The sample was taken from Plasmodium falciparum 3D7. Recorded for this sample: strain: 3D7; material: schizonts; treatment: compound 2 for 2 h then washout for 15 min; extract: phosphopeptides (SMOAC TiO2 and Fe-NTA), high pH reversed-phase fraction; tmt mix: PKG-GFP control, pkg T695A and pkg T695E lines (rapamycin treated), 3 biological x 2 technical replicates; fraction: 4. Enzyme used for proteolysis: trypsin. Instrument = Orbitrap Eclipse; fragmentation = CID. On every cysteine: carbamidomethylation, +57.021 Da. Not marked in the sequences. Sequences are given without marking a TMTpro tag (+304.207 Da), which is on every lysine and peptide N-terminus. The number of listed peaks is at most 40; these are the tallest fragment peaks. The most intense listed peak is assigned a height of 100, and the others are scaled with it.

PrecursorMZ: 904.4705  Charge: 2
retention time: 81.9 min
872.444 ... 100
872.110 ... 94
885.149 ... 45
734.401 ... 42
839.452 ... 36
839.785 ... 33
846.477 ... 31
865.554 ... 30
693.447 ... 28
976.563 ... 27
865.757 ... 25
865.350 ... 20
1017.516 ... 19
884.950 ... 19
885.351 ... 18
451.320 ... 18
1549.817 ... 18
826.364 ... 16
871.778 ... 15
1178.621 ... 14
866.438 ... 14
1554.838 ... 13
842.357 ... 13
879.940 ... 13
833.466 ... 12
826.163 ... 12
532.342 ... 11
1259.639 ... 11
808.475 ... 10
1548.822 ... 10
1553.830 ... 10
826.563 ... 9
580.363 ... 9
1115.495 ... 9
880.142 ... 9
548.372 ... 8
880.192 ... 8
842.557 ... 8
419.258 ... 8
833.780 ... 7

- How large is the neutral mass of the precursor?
  Take the m/z, subtract 1.00728, multiply what remains by 2, and you get 1806.926 Da.

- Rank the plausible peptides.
  NISDVS(ph)DIEK, 0.99

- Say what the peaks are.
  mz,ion
734.401,b4
693.447,y3
976.563,y6-H3PO4
1017.516,b7-H3PO4
451.320,y1
1178.621,y8-H3PO4
833.466,b5
532.342,b2
1259.639,b9-H3PO4
808.475,y4
580.363,y2
1115.495,b7
419.258,b1

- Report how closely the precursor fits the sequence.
  Theory gives m/z 904.4704; the error is then +0.2 ppm.

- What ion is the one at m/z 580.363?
  m/z 580.363 is labelled y2, which refers to the last 2 residues (EK), charge 1+.

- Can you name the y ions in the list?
  y1, y2, y3 and y4.